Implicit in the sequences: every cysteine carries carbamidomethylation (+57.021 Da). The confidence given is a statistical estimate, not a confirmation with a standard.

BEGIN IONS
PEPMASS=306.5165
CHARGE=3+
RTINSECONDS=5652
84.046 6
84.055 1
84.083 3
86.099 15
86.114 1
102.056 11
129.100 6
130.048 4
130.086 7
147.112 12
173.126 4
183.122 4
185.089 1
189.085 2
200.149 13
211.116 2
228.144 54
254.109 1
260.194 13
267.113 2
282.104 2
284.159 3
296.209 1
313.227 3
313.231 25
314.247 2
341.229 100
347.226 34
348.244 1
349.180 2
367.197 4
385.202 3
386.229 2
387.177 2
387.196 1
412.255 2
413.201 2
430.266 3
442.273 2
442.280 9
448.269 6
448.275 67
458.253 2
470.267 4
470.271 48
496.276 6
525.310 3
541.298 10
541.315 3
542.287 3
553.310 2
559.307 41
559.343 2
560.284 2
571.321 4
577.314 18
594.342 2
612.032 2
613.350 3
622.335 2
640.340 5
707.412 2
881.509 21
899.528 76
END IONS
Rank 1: RALETSIK
How sure: 99%
Explained intensity: 70%
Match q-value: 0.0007
Protein's organism: Helicobacter pylori
Measured neutral mass: 916.528 Da
Residues whose order the peaks leave open: R1-A2
Annotation: 341.229 b3, 448.275 y4, 228.144 b2, 470.271 b4, 559.307 y5-H2O, 347.226 y3, 313.231 a3, 577.314 y5, 86.099 immonium L/I, 260.194 y2, 200.149 a2, 147.112 y1, 102.056 immonium E, 130.086 y1-NH3, 129.100 y1-H2O, 640.340 b6-H2O, 571.321 b5, 430.266 y4-H2O, 211.116 b2-NH3, 560.284 y5-NH3, 189.085 int(TS), 386.229 b7++, 553.310 b5-H2O, 442.273 a4

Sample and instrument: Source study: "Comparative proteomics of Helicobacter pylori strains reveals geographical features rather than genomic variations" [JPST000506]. Sample conditions: organism: Helicobacter pylori. Digested with trypsin.